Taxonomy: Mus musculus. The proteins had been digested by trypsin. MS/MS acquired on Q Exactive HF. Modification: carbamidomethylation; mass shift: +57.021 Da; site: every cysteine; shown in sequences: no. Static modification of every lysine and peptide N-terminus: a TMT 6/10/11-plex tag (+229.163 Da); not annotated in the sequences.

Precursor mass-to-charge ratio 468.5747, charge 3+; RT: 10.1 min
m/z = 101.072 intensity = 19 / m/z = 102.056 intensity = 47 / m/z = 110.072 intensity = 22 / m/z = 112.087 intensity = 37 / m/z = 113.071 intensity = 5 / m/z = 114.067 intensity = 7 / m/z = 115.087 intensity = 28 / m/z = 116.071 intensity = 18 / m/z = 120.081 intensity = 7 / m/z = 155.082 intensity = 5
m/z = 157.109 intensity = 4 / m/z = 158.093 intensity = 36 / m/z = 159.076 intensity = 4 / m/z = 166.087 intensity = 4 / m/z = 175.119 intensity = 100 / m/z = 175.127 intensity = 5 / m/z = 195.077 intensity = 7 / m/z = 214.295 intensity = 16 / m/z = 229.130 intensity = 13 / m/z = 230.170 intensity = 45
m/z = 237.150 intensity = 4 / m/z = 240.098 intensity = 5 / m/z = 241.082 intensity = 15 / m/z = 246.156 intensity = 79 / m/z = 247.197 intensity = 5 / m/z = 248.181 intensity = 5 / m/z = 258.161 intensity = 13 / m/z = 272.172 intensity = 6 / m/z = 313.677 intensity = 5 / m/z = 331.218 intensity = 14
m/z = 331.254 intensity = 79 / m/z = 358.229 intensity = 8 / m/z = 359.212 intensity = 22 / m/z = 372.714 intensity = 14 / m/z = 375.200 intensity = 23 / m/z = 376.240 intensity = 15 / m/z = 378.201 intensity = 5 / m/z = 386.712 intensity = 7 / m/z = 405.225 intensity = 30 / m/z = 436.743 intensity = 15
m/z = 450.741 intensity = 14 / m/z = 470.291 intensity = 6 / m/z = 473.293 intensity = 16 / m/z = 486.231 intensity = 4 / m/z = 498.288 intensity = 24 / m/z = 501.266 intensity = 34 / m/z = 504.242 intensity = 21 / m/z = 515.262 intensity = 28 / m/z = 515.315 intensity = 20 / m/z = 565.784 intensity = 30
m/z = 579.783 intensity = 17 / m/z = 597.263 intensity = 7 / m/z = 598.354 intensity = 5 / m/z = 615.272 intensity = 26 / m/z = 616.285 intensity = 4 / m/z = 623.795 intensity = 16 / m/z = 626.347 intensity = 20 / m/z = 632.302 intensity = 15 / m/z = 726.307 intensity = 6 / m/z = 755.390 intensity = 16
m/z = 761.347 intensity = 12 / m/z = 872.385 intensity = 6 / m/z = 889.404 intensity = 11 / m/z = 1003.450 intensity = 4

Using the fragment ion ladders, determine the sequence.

The precursor sits at m/z 468.5747 with charge 3+, so the neutral mass is 1402.702 Da.

y-ion series, C-terminus onward, starting at 19.018 (water plus a proton):
y1 175.119: +156.101 = R
y2 246.156: +71.037 = A
y3 375.200: +129.044 = E
y4 504.242: +129.042 = E
y5 632.302: +128.060 = Q
y6 761.347: +129.045 = E
y7 889.404: +128.057 = Q
Beyond the last y ion, up to the whole peptide (MH+): 514.31 = a mass that would fit E + R, or V + W, after taking off the terminal +229.16

Take a proton (1.007) as the start and read the b series from the N-terminus:
b1 359.212: +358.205 = E with the terminal +229.16
b2 515.315: +156.103 = R

Match: ERQEQEEAR, calculated mass 1402.700 Da.

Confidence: 99%
Fragment matches: 175.12 [y1], 246.16 [y2], 375.20 [y3], 504.24 [y4], 632.30 [y5], 761.35 [y6], 889.40 [y7], 359.21 [b1], 515.32 [b2], 258.16 [b2++], 386.71 [b4++], 450.74 [b5++], 515.26 [b6++], 579.78 [b7++], 157.11 [y1-H2O], 158.09 [y1-NH3], 229.13 [y2-NH3], 486.23 [y4-H2O], 615.27 [y5-NH3], 498.29 [b2-NH3], 626.35 [b3-NH3], 313.68 [b3-NH3++], 755.39 [b4-NH3], 378.20 [b4-NH3++], 331.22 [a1], 101.07 [Imm-Q], 102.06 [Imm-E], 112.09 [Imm-R-NH3], 230.17 [cleaved tag]